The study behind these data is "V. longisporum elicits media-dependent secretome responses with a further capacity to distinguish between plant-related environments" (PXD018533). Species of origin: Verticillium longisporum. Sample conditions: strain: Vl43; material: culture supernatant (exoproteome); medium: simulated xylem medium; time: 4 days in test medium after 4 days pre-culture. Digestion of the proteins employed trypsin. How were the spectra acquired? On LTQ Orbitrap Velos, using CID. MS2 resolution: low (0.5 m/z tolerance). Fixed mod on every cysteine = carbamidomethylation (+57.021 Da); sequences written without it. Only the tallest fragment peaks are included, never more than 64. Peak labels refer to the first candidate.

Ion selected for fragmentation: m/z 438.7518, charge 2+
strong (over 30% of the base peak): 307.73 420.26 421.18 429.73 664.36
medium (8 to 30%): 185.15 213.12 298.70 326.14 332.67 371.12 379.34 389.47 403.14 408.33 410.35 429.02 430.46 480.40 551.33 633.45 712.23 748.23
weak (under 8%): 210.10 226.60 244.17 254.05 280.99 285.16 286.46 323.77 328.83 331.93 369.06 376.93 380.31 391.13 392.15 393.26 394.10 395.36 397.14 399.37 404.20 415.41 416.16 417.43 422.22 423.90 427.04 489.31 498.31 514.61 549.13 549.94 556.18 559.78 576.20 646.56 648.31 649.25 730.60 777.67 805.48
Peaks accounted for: y5 551.33 | y6 +L 664.36 | y6(2+) 332.67 | b2 +IV 213.12 | b3 +L 326.14 | b5 +AT 498.31 | a2 185.15 | y3 or b4-H2O 379.34 | y4 or b5-H2O 480.40 | p-H2O(2+) 429.73
Peptide matches: {"IVLATGM[Oxidation]R": "strong, 90%"}
Molecular formula: C37H69N11O11S; Calculated monoisotopic mass: 875.4899 Da; Error: -0.9 ppm; Share of listed intensity explained: 37%; Bond coverage: 3 of 7; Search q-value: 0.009; Order not shown by the fragments: I1-V2, A4-T5, G6-R8